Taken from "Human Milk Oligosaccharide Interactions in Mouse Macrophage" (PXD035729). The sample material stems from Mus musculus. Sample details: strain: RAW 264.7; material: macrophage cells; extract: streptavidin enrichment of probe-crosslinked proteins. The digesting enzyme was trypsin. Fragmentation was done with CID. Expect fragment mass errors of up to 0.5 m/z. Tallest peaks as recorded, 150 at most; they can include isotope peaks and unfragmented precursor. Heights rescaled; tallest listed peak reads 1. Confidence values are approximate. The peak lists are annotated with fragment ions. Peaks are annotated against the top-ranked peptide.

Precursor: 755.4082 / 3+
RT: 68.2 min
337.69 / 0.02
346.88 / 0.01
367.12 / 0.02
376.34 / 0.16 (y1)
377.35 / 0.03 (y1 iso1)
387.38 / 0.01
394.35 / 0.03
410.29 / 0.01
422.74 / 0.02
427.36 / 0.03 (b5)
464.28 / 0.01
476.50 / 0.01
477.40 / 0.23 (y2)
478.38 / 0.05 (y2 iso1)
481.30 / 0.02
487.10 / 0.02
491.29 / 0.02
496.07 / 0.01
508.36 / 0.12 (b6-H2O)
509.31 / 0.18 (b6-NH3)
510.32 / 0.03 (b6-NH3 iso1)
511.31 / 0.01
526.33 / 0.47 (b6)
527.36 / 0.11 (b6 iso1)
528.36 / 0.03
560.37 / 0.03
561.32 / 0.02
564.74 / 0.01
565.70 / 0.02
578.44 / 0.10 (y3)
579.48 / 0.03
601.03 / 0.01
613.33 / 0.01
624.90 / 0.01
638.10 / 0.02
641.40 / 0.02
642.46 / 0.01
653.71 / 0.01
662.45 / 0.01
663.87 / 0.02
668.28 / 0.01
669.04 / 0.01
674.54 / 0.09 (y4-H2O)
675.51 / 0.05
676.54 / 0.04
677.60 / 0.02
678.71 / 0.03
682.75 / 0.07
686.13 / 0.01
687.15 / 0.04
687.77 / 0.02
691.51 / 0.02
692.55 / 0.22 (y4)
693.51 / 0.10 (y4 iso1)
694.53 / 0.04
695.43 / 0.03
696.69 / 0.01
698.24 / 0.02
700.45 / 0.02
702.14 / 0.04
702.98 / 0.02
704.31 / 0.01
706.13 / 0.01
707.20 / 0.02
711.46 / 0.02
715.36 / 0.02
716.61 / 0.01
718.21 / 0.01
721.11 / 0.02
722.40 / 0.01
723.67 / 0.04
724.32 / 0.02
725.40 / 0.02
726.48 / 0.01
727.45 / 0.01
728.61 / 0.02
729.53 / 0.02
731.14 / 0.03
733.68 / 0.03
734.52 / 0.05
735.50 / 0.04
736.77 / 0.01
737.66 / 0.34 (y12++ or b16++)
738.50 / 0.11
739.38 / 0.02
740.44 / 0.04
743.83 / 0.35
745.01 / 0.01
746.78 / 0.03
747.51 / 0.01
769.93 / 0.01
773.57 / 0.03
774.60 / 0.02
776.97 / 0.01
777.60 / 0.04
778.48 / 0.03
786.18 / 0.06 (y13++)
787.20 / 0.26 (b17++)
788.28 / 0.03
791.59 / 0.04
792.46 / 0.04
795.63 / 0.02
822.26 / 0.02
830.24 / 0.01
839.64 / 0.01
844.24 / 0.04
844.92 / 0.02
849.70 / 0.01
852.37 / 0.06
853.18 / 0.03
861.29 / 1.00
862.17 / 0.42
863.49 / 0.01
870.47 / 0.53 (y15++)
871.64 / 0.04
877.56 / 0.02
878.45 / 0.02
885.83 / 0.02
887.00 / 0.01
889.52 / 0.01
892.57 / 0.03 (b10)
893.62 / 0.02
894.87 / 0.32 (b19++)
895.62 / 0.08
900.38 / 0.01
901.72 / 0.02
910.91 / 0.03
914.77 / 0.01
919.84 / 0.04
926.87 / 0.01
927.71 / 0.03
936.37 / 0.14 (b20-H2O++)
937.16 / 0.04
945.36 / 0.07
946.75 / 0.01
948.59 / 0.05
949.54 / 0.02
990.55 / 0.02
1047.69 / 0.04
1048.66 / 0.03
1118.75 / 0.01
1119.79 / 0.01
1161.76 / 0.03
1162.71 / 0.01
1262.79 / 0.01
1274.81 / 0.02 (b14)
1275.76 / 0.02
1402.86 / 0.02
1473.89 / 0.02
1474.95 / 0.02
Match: NSGPAVPAPTPEGVQAVNTTK[+229.1629] (prob. 0.99)
Mods: a TMT 6/10/11-plex tag on K21; Elemental formula: C95[13C]4H163N26[15N]O33; Matched intensity: 43%; Backbone bonds with an ion: 9 of 20; Source protein: Treacle protein domain-containing protein (Tcof1, Q3TAB2); Residues: 222-242; Taxon: Mus musculus; Neutral mass: 2263.203 Da; Residues whose order the peaks leave open: N1-A5, P7-A8, P9-T10, P11-V14, Q15-V17